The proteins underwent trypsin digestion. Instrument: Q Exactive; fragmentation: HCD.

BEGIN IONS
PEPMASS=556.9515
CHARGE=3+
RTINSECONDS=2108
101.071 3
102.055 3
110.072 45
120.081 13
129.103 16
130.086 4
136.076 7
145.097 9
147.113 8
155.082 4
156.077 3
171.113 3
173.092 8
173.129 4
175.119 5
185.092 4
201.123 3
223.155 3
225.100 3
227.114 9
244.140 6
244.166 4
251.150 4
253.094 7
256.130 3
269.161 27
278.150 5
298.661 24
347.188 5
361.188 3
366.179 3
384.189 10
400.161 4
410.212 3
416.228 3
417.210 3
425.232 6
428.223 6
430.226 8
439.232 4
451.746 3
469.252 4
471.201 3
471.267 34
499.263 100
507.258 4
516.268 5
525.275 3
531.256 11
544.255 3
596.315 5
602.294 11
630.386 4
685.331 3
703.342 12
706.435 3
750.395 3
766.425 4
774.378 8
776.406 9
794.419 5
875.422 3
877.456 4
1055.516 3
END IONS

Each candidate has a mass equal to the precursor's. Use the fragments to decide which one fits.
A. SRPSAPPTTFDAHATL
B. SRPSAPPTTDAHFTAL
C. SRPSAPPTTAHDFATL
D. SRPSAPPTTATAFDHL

D, that is, SRPSAPPTTATAFDHL.

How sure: 99%
Fragment matches: imm H 110.072, imm F 120.081, TA-CO internal 145.097, TA-H2O internal 155.082, TA internal 173.092, PS internal 185.092, DH-CO internal 225.100, b2-NH3 227.114, b2 244.140, y2-H2O 251.150, DH internal 253.094, PSA internal 256.130, y2 269.161, b6^2 298.661, b7^2 347.188, y3-H2O 366.179, y3 384.189, FDH internal 400.161, b4-H2O 410.212, b4 428.223, b9-H2O^2 439.232, AFDH internal 471.201, a5 471.267, b5 499.263, b11-H2O^2 525.275, y4 531.256, b6 596.315, y5 602.294, y6-H2O 685.331, y6 703.342, a8 766.425, y7 774.378, b8-H2O 776.406, b8 794.419, y8 875.422, b9-H2O 877.456, y10-H2O 1055.516